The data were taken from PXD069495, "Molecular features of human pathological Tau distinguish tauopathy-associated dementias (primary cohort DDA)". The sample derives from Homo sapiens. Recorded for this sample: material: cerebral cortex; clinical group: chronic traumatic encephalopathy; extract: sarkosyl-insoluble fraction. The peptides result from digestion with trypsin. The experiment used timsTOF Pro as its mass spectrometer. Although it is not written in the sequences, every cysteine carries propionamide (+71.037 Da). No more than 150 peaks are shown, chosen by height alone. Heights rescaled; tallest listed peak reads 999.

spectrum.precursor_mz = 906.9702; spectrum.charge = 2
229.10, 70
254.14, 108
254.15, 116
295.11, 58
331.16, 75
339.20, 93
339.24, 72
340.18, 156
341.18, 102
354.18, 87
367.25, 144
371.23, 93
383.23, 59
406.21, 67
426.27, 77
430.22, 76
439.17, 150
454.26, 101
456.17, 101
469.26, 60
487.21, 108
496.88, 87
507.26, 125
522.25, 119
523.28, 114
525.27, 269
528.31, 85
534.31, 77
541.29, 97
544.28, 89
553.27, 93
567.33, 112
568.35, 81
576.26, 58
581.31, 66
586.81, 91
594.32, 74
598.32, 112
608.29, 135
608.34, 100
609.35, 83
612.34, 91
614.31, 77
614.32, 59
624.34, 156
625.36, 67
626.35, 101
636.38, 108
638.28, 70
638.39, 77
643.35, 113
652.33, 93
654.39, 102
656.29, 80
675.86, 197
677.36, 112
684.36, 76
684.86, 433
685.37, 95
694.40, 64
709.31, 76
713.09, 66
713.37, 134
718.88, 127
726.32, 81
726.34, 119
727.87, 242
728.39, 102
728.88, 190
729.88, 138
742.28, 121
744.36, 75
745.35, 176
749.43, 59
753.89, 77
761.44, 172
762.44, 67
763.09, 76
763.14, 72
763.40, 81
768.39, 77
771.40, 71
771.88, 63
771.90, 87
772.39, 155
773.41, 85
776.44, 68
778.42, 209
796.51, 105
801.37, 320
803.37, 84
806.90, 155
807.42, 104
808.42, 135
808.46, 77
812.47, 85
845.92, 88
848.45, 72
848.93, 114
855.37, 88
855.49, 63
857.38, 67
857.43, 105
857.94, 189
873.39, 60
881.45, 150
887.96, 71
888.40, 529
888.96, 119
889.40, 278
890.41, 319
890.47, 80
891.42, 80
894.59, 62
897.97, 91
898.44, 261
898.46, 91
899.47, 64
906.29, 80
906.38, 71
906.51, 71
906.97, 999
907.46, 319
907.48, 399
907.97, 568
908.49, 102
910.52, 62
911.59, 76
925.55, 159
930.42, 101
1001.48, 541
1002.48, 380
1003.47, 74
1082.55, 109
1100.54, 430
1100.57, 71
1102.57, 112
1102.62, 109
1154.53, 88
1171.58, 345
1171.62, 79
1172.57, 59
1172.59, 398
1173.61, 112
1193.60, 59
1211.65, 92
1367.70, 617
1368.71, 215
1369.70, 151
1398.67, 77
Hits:
1. VTASSPVAVLSGHSCAQK (confident, 99%)
Calculated monoisotopic mass: 1811.9200 Da; Precursor mass error: +3.2 ppm; Bond coverage: 11 of 17; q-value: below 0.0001; Species: Homo sapiens; Precursor neutral mass: 1811.926 Da; Order not shown by the fragments: P6-V7, H13-K18
Marked peaks: [(254.15, "b3-H2O"), (456.17, "internal GHSC"), (525.27, "b6-H2O"), (624.34, "b7-H2O"), (675.86, "y13-NH3²⁺"), (684.36, "y13²⁺"), (713.37, "b8"), (718.88, "y14-H2O²⁺"), (726.34, "y6-H2O"), (727.87, "y14²⁺"), (744.36, "y6"), (771.40, "y15²⁺"), (771.90, "y15²⁺ M+1"), (801.37, "y7"), (806.90, "y16²⁺"), (812.47, "b9"), (848.93, "y17-NH3²⁺"), (857.43, "y17²⁺"), (857.94, "y17²⁺ M+1"), (888.40, "y8"), (889.40, "y8 M+1"), (897.97, "prec-H2O²⁺"), (898.44, "prec-NH3²⁺"), (898.46, "prec-H2O²⁺ M+1"), (925.55, "b10"), (1001.48, "y9"), (1002.48, "y9 M+1"), (1082.55, "y10-H2O"), (1100.54, "y10"), (1171.58, "y11"), (1172.59, "y11 M+1"), (1173.61, "y11 M+2"), (1367.70, "y13"), (1368.71, "y13 M+1"), (1369.70, "y13 M+2")]